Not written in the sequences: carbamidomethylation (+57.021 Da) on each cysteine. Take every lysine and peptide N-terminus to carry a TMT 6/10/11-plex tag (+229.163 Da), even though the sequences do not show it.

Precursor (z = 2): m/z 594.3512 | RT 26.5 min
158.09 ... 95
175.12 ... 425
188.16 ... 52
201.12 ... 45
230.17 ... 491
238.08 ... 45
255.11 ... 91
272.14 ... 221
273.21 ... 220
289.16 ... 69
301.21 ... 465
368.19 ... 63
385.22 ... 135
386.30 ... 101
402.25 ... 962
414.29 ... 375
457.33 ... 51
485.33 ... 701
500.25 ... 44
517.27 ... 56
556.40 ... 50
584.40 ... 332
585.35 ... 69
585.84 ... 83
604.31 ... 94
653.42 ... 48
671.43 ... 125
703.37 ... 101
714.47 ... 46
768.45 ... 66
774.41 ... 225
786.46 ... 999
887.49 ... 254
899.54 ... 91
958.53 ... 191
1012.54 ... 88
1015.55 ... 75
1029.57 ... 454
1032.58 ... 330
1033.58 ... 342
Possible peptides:
#1 ALAVSDLNR 99%
Modified residues: only the fixed ones; Cleavages seen: 8 of 8; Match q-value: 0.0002; Source protein: Pyruvate carboxylase, mitochondrial (Pc, P52873); Location: 1062-1070; Order not shown by the fragments: none
What each peak is: y1 175.12, y2 289.16, y3 402.25, y4 517.27, y5 604.31, y6 703.37, y7 774.41, y8 887.49, b1 301.21, b2 414.29, b3 485.33, b4 584.40, b5 671.43, b6 786.46, b7 899.54, y1-NH3 158.09, y2-NH3 272.14, y3-NH3 385.22, y4-NH3 500.25, b5-H2O 653.42, b6-H2O 768.45, a1 273.21, a2 386.30, a3 457.33, a4 556.40, precursor-H2O++ 585.35, precursor-NH3++ 585.84, intact tag 230.17

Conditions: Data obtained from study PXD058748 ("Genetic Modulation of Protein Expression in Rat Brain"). Material from Rattus norvegicus was analysed. Proteins were subjected to digestion with trypsin. The fragmentation method was HCD, and the measurements were made on Orbitrap Fusion.